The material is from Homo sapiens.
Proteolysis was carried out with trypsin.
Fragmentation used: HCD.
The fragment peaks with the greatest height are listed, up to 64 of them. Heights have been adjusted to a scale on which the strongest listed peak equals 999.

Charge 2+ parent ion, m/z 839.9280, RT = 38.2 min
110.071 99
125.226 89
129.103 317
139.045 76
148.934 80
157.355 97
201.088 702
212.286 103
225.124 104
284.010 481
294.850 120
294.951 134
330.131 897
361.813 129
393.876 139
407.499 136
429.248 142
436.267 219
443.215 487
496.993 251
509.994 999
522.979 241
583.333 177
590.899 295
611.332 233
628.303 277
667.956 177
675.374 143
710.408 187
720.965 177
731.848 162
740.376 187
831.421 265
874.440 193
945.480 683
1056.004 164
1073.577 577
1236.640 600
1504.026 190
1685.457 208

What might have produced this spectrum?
{"AEEIYKAFVHSDAAK": "confident, 99%"}

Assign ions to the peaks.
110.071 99 H immonium
125.226 89 ?
129.103 317 y1-H2O
139.045 76 ?
148.934 80 ?
157.355 97 ?
201.088 702 b2
212.286 103 ?
225.124 104 ?
284.010 481 ?
294.850 120 ?
294.951 134 ?
330.131 897 b3
361.813 129 ?
393.876 139 ?
407.499 136 ?
429.248 142 ?
436.267 219 ?
443.215 487 b4
496.993 251 ?
509.994 999 ?
522.979 241 ?
583.333 177 ?
590.899 295 ?
611.332 233 ?
628.303 277 y6
667.956 177 ?
675.374 143 y12^2
710.408 187 ?
720.965 177 ?
731.848 162 ?
740.376 187 ?
831.421 265 prec-NH3^2
874.440 193 y8
945.480 683 y9
1056.004 164 ?
1073.577 577 y10
1236.640 600 y11
1504.026 190 ?
1685.457 208 ?